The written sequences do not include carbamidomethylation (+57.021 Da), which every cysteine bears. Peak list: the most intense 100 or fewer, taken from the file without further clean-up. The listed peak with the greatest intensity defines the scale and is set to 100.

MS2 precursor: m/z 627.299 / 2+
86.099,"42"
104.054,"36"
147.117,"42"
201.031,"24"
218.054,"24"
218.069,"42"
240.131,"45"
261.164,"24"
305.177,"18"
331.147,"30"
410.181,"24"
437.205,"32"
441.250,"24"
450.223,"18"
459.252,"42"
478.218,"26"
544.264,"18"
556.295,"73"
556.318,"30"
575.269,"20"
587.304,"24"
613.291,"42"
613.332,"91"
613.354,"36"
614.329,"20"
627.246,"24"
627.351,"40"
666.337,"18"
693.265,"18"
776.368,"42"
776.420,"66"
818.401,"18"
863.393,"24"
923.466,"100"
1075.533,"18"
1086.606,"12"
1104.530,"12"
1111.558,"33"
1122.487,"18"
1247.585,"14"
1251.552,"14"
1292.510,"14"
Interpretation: GCLFYGPPGTGK (confidence 0.99)
Molecular formula: C57H84N14O16S
Backbone bonds with an ion: 6 of 11
Order not shown by the fragments: G1-L3, P8-G9, T10-K12
Fragment assignments:
ion	m/z
imm L/I	86.099
y3	305.177
b3	331.147
y5-H2O	441.250
a4	450.223
y5	459.252
b4	478.218
y6	556.318
y7	613.332
y9	923.466

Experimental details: Species: Homo sapiens. Conditions of this sample: material: induced pluripotent stem cells; strain: 32R1-P32. The peptides result from digestion with trypsin. Acquisition instrument: TripleTOF 5600.